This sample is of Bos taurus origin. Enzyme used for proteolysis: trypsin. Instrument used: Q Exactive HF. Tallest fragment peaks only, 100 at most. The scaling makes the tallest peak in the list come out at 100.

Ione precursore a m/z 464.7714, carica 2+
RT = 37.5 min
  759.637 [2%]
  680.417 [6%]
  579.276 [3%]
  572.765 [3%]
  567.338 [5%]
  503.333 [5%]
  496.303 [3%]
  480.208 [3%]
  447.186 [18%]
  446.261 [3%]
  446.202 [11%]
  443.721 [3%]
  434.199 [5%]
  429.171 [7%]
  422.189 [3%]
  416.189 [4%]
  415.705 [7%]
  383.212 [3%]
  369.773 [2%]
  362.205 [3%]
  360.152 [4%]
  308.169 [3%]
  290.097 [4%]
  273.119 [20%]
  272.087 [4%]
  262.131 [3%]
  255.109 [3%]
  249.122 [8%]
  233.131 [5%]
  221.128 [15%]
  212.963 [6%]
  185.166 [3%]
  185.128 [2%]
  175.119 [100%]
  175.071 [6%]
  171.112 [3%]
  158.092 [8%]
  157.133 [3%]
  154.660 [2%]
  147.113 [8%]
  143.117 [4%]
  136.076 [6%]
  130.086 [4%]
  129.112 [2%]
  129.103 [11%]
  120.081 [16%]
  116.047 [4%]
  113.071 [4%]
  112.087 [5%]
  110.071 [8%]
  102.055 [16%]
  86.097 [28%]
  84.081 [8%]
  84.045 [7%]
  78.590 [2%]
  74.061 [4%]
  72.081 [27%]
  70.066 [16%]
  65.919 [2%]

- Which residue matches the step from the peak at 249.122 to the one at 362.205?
  The two peaks differ by 113.083; this matches leucine or isoleucine (L/I), residue mass 113.084.

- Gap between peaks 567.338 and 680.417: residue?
  That is a gap of 113.079, so it matches leucine or isoleucine (L/I) (residue mass 113.084).

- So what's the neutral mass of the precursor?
  (m/z − 1.00728) × 2 = 927.528 Da.

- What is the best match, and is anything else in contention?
  TFLALAHR
Reliability: high

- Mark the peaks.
  74.061 is a1, 86.097 is Imm-L/I, 110.071 is Imm-H, 112.087 is Imm-R-NH3, 120.081 is Imm-F, 129.112 is Imm-R, 157.133 is internal-LA-CO, 158.092 is y1-NH3, 175.119 is y1, 185.128 is internal-LA, 221.128 is a2, 249.122 is b2, 362.205 is b3, 383.212 is y3, 496.303 is y4, 567.338 is y5, 680.417 is y6